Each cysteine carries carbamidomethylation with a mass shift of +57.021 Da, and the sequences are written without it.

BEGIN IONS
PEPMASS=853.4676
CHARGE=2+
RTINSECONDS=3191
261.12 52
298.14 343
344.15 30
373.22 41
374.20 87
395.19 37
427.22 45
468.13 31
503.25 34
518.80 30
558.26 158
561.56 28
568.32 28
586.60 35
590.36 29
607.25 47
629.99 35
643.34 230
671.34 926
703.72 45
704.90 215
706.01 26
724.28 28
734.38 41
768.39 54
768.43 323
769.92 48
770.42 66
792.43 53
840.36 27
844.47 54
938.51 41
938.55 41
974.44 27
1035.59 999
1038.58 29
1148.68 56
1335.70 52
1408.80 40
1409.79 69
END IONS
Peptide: PAEPYIPGLPWLGAPK
Match confidence: fairly high
Formula: C84H124N18O20
Mass error: -1.9 ppm
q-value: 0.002
Source protein: Minor tail protein (23, Q9B098)
Peak labels:
768.43: y7
938.55: y9
1035.59: y10
1148.68: y11
1408.80: y13
704.90: y13(2+)
298.14: b3
395.19: b4
558.26: b5
671.34: b6
768.39: b7
938.51: b9
643.34: a6
844.47: precursor-18(2+)
261.12: int PY
503.25: int EPYI

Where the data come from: Species of origin: Mycobacterium phage Bxb1. The sample: material: purified phage particles; extract: SDS lysate, S-trap tryptic digest. Proteins were proteolysed with trypsin. Mass spectrometer: timsTOF Pro 2.